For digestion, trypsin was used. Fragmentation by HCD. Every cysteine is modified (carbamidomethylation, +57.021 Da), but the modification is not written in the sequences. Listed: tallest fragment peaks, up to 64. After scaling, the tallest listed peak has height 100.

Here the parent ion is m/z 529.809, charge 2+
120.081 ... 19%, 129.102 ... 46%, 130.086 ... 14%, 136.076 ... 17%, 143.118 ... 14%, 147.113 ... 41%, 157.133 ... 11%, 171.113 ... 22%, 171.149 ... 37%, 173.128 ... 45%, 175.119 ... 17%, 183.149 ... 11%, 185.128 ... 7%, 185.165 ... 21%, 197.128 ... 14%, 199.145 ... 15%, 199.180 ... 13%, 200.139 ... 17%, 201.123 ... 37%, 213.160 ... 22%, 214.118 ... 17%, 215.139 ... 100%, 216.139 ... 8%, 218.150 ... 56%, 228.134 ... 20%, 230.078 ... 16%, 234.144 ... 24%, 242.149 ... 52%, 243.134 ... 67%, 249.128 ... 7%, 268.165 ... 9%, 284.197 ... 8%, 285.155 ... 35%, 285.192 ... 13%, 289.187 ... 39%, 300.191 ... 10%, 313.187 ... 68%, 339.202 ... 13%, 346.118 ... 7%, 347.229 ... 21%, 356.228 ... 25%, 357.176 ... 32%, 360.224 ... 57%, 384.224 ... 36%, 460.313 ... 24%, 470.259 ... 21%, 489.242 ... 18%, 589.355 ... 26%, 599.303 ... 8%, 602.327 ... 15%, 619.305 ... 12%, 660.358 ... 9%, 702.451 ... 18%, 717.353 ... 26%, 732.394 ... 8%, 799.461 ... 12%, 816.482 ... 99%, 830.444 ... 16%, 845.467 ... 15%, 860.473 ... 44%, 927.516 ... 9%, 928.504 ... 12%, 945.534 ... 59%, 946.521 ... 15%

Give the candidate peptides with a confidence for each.
- IENLELLSK [99%]

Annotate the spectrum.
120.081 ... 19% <none>, 129.102 ... 46% <y1-18>, 130.086 ... 14% <y1-17>, 136.076 ... 17% <none>, 143.118 ... 14% <none>, 147.113 ... 41% <y1>, 157.133 ... 11% <none>, 171.113 ... 22% <none>, 171.149 ... 37% <none>, 173.128 ... 45% <none>, 175.119 ... 17% <none>, 183.149 ... 11% <none>, 185.128 ... 7% <none>, 185.165 ... 21% <none>, 197.128 ... 14% <none>, 199.145 ... 15% <none>, 199.180 ... 13% <none>, 200.139 ... 17% <none>, 201.123 ... 37% <none>, 213.160 ... 22% <none>, 214.118 ... 17% <none>, 215.139 ... 100% <a2>, 216.139 ... 8% <none>, 218.150 ... 56% <none>, 228.134 ... 20% <none>, 230.078 ... 16% <none>, 234.144 ... 24% <y2>, 242.149 ... 52% <none>, 243.134 ... 67% <b2>, 249.128 ... 7% <none>, 268.165 ... 9% <none>, 284.197 ... 8% <none>, 285.155 ... 35% <none>, 285.192 ... 13% <none>, 289.187 ... 39% <none>, 300.191 ... 10% <none>, 313.187 ... 68% <none>, 339.202 ... 13% <none>, 346.118 ... 7% <none>, 347.229 ... 21% <y3>, 356.228 ... 25% <none>, 357.176 ... 32% <b3>, 360.224 ... 57% <none>, 384.224 ... 36% <none>, 460.313 ... 24% <y4>, 470.259 ... 21% <b4>, 489.242 ... 18% <none>, 589.355 ... 26% <y5>, 599.303 ... 8% <b5>, 602.327 ... 15% <none>, 619.305 ... 12% <none>, 660.358 ... 9% <none>, 702.451 ... 18% <none>, 717.353 ... 26% <none>, 732.394 ... 8% <none>, 799.461 ... 12% <y7-17>, 816.482 ... 99% <y7>, 830.444 ... 16% <none>, 845.467 ... 15% <none>, 860.473 ... 44% <none>, 927.516 ... 9% <y8-18>, 928.504 ... 12% <y8-17>, 945.534 ... 59% <none>, 946.521 ... 15% <none>